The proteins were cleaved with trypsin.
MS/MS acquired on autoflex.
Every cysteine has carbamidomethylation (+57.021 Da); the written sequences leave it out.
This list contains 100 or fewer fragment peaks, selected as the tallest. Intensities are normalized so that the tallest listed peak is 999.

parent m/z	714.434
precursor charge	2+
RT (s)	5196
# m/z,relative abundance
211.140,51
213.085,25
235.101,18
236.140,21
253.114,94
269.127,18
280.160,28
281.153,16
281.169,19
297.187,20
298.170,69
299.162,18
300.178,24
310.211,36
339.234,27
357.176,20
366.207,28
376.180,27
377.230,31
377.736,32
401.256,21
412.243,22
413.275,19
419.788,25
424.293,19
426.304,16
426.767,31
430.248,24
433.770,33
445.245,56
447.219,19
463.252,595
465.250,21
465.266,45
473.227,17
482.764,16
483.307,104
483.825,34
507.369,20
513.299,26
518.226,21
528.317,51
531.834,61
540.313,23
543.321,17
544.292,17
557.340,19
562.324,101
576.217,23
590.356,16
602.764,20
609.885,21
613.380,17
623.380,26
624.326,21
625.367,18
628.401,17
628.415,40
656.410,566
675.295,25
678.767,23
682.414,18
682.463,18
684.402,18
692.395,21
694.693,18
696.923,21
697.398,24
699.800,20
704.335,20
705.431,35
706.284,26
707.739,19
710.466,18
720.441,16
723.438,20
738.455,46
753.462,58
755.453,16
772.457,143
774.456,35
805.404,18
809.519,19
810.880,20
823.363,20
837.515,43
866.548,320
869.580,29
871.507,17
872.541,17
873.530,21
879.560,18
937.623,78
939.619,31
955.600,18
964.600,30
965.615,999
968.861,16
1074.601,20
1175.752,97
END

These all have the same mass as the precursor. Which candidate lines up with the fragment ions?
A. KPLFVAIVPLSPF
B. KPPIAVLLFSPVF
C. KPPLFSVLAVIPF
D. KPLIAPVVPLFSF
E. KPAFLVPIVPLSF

E
Matched b and y ions by option: 6 for A, 0 for B, 0 for C, 3 for D and 15 for E.

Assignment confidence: 0.99
Annotated peaks: b9 = 965.615, y4 = 463.252, b6 = 656.410, b8 = 866.548, y7 = 772.457, b9(2+) = 483.307, y5 = 562.324, b11 = 1175.752, y2 = 253.114, a9 = 937.623, b10(2+) = 531.834, b7 = 753.462, y4-18 = 445.245, internal-PAFLV = 528.317, a6 = 628.415, internal-LVP = 310.211, precursor-18(2+) = 705.431, b8(2+) = 433.770, b7(2+) = 377.230, b3-17 = 280.160, y3 = 366.207, b12-17(2+) = 623.380, b5-17 = 540.313, b3 = 297.187, b5 = 557.340, internal-PAFLVP = 625.367